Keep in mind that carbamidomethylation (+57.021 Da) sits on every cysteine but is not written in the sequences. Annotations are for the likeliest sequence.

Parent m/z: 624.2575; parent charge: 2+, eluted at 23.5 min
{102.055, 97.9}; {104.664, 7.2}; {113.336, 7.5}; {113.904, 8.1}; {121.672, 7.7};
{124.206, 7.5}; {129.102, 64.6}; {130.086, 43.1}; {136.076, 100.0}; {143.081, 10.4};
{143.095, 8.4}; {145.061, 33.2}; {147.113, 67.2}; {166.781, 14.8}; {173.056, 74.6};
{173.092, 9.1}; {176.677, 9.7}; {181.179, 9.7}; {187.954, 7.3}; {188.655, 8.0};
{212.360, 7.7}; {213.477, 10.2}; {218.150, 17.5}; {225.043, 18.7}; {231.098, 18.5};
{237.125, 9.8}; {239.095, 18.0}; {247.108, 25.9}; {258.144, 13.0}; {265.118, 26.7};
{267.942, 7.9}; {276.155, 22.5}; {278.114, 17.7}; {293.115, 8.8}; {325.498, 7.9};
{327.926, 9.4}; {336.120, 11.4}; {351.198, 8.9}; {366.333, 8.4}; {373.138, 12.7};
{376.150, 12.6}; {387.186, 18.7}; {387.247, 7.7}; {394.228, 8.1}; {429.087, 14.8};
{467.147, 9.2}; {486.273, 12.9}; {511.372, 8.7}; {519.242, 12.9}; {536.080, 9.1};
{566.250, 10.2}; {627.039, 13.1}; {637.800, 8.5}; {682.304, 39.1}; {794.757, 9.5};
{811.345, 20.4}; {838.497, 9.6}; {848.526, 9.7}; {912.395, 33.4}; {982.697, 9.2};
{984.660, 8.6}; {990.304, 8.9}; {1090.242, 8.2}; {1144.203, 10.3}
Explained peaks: 102.055 is Imm-E | 129.102 is y1-H2O+ | 130.086 is y1-NH3+ | 136.076 is Imm-Y | 145.061 is a1+ | 147.113 is y1+ | 173.056 is b1+ | 231.098 is TE internal | 237.125 is YT-CO internal | 247.108 is YT-H2O internal | 258.144 is y2-H2O+ | 265.118 is YT internal | 276.155 is y2+ | 278.114 is YN internal | 293.115 is EY internal | 336.120 is b2+ | 373.138 is NEE internal | 387.186 is y3-H2O+ | 519.242 is y4+ | 682.304 is y5+ | 811.345 is y6+ | 912.395 is y7+
Proposed sequence: (+43.01)-EYTEYNEEK - 99%
Formula: C53H74N12O23; Precursor mass error: +1.2 ppm; Protein: STAM-binding protein (STAMBP, O95630); Location: 117-125; Order not shown by the fragments: N6-E7

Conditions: The sample is from Homo sapiens. Sample details: clinical group: histologically normal; time: adult; material: adrenal gland; extract: basic reversed-phase peptide fractionation; method: basic reversed-phase fractionation, LTQ Orbitrap Velos; fraction: 24. Proteolysis was carried out with trypsin. Ions fragmented via HCD.